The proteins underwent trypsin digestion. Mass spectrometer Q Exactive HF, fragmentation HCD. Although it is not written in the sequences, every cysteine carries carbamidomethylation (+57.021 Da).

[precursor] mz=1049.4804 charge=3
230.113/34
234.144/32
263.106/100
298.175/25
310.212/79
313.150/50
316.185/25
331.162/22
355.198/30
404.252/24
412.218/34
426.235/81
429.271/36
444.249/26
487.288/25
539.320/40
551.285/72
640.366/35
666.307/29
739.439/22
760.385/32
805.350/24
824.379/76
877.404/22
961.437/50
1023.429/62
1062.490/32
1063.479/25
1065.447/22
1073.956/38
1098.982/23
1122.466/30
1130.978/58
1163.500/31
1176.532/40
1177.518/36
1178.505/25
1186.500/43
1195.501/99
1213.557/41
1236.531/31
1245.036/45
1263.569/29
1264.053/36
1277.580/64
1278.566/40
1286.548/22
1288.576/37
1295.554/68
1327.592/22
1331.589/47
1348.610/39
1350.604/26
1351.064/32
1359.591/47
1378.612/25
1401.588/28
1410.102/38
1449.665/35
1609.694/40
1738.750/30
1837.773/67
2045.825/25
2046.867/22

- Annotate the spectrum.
  - 234.14: y2
- 404.25: y4
- 551.29: y5
- 666.31: y6
- 824.38: y8
- 961.44: y9
- 1062.49: y10
- 1176.53: y11
- 1277.58: y12
- 1348.61: y13
- 1449.67: y14
- 1609.69: y15
- 805.35: y15++
- 1738.75: y16
- 1023.43: y19++
- 1073.96: y20++
- 1130.98: y21++
- 1195.50: y22++
- 1245.04: y23++
- 1295.55: y24++
- 1359.59: y26++
- 1410.10: y27++
- 429.27: b4
- 487.29: y5-CH4SO
- 760.39: y8-CH4SO
- 1331.59: y13-NH3
- 1065.45: y20-NH3++
- 1098.98: y21-CH4SO++
- 1122.47: y21-NH3++
- 1163.50: y22-CH4SO++
- 1186.50: y22-H2O++
- 1236.53: y23-NH3++
- 1286.55: y24-H2O++
- 1327.59: y26-CH4SO++
- 1351.06: y26-NH3++
- 1401.59: y27-NH3++
- 310.21: b3-H2O
- 539.32: b6-H2O
- 640.37: b7-H2O
- 739.44: b8-H2O
- 230.11: TGA internal
- 298.18: TIT-H2O internal
- 316.19: TIT internal
- 331.16: TGAT internal

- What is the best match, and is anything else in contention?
  LTITGATVENTGSYECTATNTHGTDM[Oxidation]GLSK
Probability: 0.99

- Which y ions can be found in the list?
  y2, y4, y5, y6, y8, y9, y10, y11, y12, y13, y14, y15, y16, y19, y20, y21, y22, y23, y24, y26 and y27.

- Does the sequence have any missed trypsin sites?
  Count: 0.